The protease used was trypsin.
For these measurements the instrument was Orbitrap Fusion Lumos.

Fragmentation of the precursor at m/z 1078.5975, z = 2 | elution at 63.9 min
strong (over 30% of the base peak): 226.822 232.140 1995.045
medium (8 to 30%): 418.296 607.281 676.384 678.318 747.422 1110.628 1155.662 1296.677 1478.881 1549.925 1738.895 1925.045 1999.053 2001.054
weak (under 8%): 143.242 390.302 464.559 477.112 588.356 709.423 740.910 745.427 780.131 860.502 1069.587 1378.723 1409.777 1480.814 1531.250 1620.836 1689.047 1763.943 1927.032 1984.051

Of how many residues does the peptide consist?
A total of 14 residues.

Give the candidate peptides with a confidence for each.
(+304.21)-IEEALGEK(+304.21)APYN(+0.98)GR
Chance of being right: 99%
Also possible: none

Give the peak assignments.
* 232.140 = y2
* 607.281 = y5
* 678.318 = y6
* 1110.628 = y7
* 1296.677 = y9
* 1409.777 = y10
* 1480.814 = y11
* 740.910 = y11 2+
* 1738.895 = y13
* 418.296 = b1
* 676.384 = b3
* 747.422 = b4
* 860.502 = b5
* 1478.881 = b8
* 1549.925 = b9
* 1925.045 = b12
* 390.302 = a1
* 1069.587 = prec-H2O 2+

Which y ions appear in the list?
y2, y5, y6, y7, y9, y10, y11 and y13.

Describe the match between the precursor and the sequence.
The m/z calculates to 1078.5958, so the error is +1.6 ppm.

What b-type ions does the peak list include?
b1, b3, b4, b5, b8, b9 and b12.